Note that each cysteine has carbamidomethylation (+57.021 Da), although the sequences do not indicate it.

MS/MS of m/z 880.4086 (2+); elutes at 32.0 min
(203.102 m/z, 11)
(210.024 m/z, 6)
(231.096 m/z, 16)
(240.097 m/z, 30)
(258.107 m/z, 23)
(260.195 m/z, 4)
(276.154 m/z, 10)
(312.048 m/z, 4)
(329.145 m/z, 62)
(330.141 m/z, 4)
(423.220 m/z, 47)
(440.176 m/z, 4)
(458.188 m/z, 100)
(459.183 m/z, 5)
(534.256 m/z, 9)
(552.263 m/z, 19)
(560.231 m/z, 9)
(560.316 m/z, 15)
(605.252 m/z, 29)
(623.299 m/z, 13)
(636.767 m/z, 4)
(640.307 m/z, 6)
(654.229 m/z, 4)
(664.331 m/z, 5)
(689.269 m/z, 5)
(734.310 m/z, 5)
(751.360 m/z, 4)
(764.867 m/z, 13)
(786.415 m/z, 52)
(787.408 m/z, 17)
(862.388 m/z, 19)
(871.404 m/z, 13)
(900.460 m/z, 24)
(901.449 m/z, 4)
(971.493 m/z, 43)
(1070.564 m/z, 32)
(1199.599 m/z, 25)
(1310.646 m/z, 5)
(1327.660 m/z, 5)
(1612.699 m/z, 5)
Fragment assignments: {"y6": 786.415, "y8": 971.493, "y9": 1070.564, "y10": 1199.599, "y7": 900.460, "b2": 231.096, "y4": 560.316, "y13^2": 764.867, "precursor-NH3^2": 871.404, "a2": 203.102, "b5": 560.231, "int PEHYI": 640.307, "b14": 1612.699, "int ESNQ": 459.183, "y11^2": 664.331, "b6": 689.269, "y11-NH3": 1310.646, "y11": 1327.660, "y2": 260.195, "int SNQ": 330.141}
Best hit: TESNQEVANPEHYIK picked at isotope +1
Certainty: 90%
Modifications: none | Cleavages seen: 10 of 14 | Protein: Eukaryotic translation initiation factor 4E (EIF4E, P06730) | Location: 22-36 | Protein's organism: Homo sapiens | Observed mass: 1758.803 Da (M+1 peak) | Order taken from the database: T1-E2, S3-N4, P10-E11, H12-Y13

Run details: Derived from Homo sapiens. Peptides were generated by digestion with trypsin. Which fragmentation method? HCD.